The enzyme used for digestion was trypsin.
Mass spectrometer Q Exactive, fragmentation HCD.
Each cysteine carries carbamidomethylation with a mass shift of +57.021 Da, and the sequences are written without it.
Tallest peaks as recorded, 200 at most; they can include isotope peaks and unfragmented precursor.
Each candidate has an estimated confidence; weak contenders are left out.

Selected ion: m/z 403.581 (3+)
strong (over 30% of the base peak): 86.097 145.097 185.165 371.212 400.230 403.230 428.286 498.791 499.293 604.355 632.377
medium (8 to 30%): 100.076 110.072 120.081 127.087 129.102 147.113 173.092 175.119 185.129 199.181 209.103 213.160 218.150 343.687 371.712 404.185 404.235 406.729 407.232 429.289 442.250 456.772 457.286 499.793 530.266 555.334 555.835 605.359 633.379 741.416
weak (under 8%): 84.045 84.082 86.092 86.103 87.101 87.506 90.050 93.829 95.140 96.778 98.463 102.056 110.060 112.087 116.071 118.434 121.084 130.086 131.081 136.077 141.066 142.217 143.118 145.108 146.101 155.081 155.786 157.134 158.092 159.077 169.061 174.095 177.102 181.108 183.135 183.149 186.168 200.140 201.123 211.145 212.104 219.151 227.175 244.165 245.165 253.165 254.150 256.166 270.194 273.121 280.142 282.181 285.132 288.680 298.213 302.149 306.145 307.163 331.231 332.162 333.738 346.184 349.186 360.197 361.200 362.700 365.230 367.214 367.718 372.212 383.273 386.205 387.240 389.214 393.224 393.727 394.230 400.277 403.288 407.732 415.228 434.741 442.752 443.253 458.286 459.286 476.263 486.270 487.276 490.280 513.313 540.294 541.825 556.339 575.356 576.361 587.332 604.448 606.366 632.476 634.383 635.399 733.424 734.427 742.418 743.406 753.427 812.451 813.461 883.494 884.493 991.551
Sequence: VILAAHFGRPK
P(correct): 50%
Other possibilities: VLLAAHFGRPK 50%
These differ only by I and L, which have the same mass.
Peak identities, assuming the first: 84.082 is imm. K-17; 86.097 is imm. L/I; 87.101 is imm. L/I 13C; 110.072 is imm. H; 112.087 is imm. R-17; 120.081 is imm. F; 121.084 is imm. F 13C; 129.102 is y1-18; 130.086 is y1-17; 147.113 is y1; 157.134 is int. LA-28; 181.108 is int. AH-28; 185.129 is int. LA; 185.165 is a2; 186.168 is a2 13C; 199.181 is int. IL-28; 209.103 is int. AH; 213.160 is b2; 227.175 is int. IL; 244.165 is y2; 245.165 is y2 13C; 256.166 is int. LAA; 280.142 is int. AAH; 285.132 is int. HF; 298.213 is int. ILA; 361.200 is int. FGR; 362.700 is y6-17^2+; 367.718 is b7-18^2+; 371.212 is y6^2+; 371.712 is y6^2+ 13C; 372.212 is y6^2+ 13C2; 393.224 is int. LAAH; 394.230 is int. LAAH 13C; 406.729 is y7^2+; 407.232 is y7^2+ 13C; 407.732 is y7^2+ 13C2; 442.250 is y8^2+; 442.752 is y8^2+ 13C; 443.253 is y8^2+ 13C2; 457.286 is y4; 458.286 is y4 13C; 459.286 is y4 13C2; 490.280 is y9-17^2+; 498.791 is y9^2+; 499.293 is y9^2+ 13C; 499.793 is y9^2+ 13C2; 555.334 is y10^2+; 555.835 is y10^2+ 13C; 556.339 is y10^2+ 13C2; 587.332 is y5-17; 604.355 is y5; 605.359 is y5 13C; 606.366 is y5 13C2; 741.416 is y6; 742.418 is y6 13C; 812.451 is y7; 813.461 is y7 13C; 883.494 is y8; 884.493 is y8 13C